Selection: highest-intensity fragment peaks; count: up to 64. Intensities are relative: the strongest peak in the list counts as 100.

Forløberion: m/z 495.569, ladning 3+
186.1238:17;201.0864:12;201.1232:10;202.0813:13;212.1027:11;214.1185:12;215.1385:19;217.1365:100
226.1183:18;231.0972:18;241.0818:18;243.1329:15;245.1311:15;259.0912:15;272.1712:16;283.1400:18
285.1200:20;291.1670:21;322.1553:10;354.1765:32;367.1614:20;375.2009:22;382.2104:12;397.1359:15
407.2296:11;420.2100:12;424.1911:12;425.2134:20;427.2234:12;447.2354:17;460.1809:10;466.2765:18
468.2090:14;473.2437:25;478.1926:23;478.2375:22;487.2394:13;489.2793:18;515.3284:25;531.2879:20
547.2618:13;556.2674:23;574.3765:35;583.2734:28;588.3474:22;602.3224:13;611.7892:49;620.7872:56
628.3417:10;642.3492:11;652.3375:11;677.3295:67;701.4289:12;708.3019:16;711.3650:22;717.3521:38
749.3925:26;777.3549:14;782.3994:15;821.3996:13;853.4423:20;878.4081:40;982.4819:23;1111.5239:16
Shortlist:
- MLEEEAAKYESGK (prob. 99%)
Taxon: Chaetomium thermophilum
What each peak is: 291.1670 is y3, 420.2100 is y4, 583.2734 is y5, 711.3650 is y6, 782.3994 is y7, 853.4423 is y8, 427.2234 is y8++, 982.4819 is y9, 1111.5239 is y10, 556.2674 is y10++, 620.7872 is y11++, 677.3295 is y12++, 245.1311 is b2, 186.1238 is y2-H2O, 547.2618 is y10-H2O++, 217.1365 is a2

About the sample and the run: This one is from Thermochaetoides thermophila. Conditions of this sample: material: purified mitochondrial complex I. Peptides were produced with trypsin as the protease. Acquisition details: instrument Orbitrap Fusion Lumos, fragmentation HCD.